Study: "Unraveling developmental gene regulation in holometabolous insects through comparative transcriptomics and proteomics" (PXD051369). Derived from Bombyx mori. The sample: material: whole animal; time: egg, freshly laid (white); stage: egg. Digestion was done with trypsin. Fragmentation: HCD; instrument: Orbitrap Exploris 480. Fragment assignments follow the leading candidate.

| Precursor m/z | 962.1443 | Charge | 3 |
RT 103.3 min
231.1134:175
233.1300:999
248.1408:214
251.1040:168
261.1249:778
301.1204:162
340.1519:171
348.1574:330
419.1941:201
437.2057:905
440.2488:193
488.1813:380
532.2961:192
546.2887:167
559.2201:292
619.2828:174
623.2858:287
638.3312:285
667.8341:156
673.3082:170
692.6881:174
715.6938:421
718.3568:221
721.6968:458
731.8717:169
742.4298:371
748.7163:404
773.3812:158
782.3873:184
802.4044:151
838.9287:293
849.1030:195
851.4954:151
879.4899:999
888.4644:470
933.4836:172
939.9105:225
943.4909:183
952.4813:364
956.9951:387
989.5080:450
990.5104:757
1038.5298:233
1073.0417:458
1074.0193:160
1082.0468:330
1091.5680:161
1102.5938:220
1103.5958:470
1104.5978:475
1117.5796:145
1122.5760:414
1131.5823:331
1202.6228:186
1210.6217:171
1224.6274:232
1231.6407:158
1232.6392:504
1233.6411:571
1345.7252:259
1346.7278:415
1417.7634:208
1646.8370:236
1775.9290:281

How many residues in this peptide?
A total of 24 residues.

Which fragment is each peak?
{"y3": 340.1519, "y4": 437.2057, "y5": 623.2858, "b4": 532.2961, "b6": 742.4298, "b7": 879.4899, "b7^2": 440.2488, "b9": 1091.5680, "b9^2": 546.2887, "b11^2": 667.8341, "b12^2": 731.8717, "b13^2": 782.3873, "b14^2": 838.9287, "b15": 1775.9290, "b15^2": 888.4644, "b16^2": 956.9951, "b17^2": 1038.5298, "b18^2": 1082.0468, "b19^2": 1131.5823, "b20^2": 1224.6274, "y4-H2O": 419.1941, "b13-H2O^2": 773.3812, "b18-H2O^2": 1073.0417, "b19-H2O^2": 1122.5760, "a7": 851.4954, "internal PYS": 348.1574}

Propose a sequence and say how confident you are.
FRVEPLHPDQDQTLVHYSVWPYSA - confident

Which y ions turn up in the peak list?
y3, y4 and y5.